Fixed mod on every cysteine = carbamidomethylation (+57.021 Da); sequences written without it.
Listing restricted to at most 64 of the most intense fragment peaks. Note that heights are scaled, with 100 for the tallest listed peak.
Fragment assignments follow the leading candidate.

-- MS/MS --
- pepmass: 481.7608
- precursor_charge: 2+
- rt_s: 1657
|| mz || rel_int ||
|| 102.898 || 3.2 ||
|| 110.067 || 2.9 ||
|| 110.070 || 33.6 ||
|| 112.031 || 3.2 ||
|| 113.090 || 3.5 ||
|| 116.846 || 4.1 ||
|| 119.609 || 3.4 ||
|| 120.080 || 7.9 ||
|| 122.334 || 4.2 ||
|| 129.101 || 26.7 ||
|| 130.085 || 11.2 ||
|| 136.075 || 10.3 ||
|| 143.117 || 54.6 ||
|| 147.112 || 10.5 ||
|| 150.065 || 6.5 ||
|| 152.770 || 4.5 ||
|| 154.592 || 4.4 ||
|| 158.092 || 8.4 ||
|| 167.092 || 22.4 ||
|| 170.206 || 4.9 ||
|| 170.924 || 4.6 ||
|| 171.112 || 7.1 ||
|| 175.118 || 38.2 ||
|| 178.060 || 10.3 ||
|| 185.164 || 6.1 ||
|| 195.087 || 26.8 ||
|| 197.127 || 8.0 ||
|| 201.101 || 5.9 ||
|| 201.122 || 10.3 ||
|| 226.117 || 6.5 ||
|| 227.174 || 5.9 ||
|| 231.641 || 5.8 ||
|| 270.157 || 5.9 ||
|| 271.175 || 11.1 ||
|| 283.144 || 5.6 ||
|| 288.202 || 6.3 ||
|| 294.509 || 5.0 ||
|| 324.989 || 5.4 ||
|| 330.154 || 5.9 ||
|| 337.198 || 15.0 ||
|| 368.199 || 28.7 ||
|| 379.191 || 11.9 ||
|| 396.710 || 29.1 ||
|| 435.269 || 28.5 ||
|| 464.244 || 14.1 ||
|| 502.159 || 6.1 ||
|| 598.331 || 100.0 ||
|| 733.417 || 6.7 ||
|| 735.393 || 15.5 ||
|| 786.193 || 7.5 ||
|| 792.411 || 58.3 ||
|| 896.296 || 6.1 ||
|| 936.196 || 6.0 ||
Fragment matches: 110.070 -> immonium H; 120.080 -> immonium F; 136.075 -> immonium Y; 143.117 -> a2; 158.092 -> y1-NH3; 167.092 -> internal-GH-CO; 171.112 -> b2; 175.118 -> y1; 195.087 -> internal-GH; 271.175 -> y2-NH3; 288.202 -> y2; 368.199 -> y5++; 396.710 -> y6++; 435.269 -> y3; 598.331 -> y4; 735.393 -> y5; 792.411 -> y6
Best hit: GLGHYFLR
ID confidence: almost certain, 99%
Next best: none found
Mass error: -6.6 ppm
Share of listed intensity explained: 65%
Backbone bonds with an ion: 6 of 7
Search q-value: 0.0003

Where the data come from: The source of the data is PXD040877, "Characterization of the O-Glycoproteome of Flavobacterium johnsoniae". The sample material stems from Flavobacterium johnsoniae UW101. The sample: strain: UW101; material: soluble fraction; extract: SDS-PAGE gel bands, trypsin digest. Digestion protease: trypsin. Spectra from Orbitrap Fusion Lumos.